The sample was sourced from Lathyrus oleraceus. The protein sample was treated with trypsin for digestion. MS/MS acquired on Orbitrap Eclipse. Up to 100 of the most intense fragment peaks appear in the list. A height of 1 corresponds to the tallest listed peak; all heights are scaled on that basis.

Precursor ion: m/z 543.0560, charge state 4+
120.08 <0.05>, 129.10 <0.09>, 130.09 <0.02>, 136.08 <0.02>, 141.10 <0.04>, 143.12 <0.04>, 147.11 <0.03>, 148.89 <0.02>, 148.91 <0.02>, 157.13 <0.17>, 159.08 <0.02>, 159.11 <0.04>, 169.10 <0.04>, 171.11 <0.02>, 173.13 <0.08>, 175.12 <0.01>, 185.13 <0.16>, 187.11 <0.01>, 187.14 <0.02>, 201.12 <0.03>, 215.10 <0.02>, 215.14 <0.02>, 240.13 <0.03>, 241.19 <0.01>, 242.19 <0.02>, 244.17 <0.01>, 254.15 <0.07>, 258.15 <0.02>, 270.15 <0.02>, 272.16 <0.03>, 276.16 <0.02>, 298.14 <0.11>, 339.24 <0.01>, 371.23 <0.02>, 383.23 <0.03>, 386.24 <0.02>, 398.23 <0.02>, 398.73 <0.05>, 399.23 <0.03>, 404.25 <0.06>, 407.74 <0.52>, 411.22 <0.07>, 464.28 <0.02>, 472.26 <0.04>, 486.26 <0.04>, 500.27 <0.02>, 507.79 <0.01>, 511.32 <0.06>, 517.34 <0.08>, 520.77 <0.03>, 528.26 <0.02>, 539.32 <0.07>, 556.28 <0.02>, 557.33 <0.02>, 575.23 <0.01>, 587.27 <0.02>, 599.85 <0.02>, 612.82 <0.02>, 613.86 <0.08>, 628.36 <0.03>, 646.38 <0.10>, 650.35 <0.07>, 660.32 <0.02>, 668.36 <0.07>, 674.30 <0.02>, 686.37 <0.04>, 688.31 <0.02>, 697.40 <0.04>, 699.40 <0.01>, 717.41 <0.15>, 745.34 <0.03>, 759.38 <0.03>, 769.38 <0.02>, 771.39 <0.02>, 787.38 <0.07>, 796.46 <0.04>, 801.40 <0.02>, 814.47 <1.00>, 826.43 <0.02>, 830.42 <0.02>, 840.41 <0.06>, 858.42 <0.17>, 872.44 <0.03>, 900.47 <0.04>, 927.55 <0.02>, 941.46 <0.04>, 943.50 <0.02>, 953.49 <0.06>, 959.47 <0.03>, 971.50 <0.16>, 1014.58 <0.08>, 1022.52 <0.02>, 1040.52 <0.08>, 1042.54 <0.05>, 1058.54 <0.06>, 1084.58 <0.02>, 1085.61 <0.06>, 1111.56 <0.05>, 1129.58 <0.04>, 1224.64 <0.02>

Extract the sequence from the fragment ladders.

The precursor sits at m/z 543.0560 with charge 4+, so the neutral mass is 2168.195 Da.

y ions: C-terminus first, starting mass water plus a proton (19.018):
y1 147.11: +128.09 = K
y2 276.16: +129.05 = E
y3 404.25: +128.09 = K
y4 517.34: +113.09 = L/I
y5 646.38: +129.04 = E
y6 717.41: +71.03 = A
y7 814.47: +97.06 = P
y8 927.55: +113.08 = L/I
y9 1014.58: +87.03 = S
y10 1085.61: +71.03 = A
From the last y ion up to MH+: 1083.59 = a stretch of undetermined residues

b ions in order from the N-terminus, measured from a proton (1.007):
b2 185.13: +184.12 = a gap that could be A + L/I
b4 399.23: +214.10 = a gap that could be D + V
b5 528.26: +129.03 = E
b7 771.39: +243.13 = a gap that could be D + K, or R + S
b8 858.42: +87.03 = S
b9 971.50: +113.08 = L/I
b10 1084.58: +113.08 = L/I

Putting the steps together: [gap 184.12][gap 214.10]E[gap 243.13]SLLASLPAELKEK. This is not a full sequence. I and L are not distinguished.

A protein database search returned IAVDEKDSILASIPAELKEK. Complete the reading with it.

184.12 = IA (calculated 184.121)
214.10 = VD (calculated 214.095)
243.13 = KD (calculated 243.122)
Whole peptide: calculated 2168.194 Da, measured 2168.195.

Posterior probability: 99%
Ion assignments: 129.10 is y1-H2O | 130.09 is y1-NH3 | 141.10 is int PA-CO | 143.12 is int AV-CO | 147.11 is y1 | 157.13 is a2 | 159.08 is int AS | 169.10 is int PA | 171.11 is int AV | 173.13 is int SI-CO | 185.13 is b2 | 187.11 is int VD-CO | 201.12 is int SI | 215.10 is int VD | 242.19 is int LK | 258.15 is y2-H2O | 272.16 is y7+++ | 276.16 is y2 | 298.14 is int PAE | 371.23 is a4 | 386.24 is y3-H2O | 398.73 is y7-H2O++ | 399.23 is b4 | 404.25 is y3 | 407.74 is y7++ | 411.22 is int IPAE | 464.28 is y8++ | 472.26 is y17++++ | 486.26 is b9++ | 500.27 is a5 | 507.79 is y9++ | 517.34 is y4 | 528.26 is b5 | 539.32 is int PAELK | 599.85 is y11++ | 612.82 is b12-H2O++ | 628.36 is y5-H2O | 646.38 is y5 | 668.36 is int PAELKE | 699.40 is y6-H2O | 717.41 is y6 | 771.39 is b7 | 796.46 is y7-H2O | 814.47 is y7 | 840.41 is b8-H2O | 858.42 is b8 | 927.55 is y8 | 943.50 is y17++ | 953.49 is b9-H2O | 971.50 is b9 | 1014.58 is y9 | 1084.58 is b10 | 1085.61 is y10 | 1224.64 is b12-H2O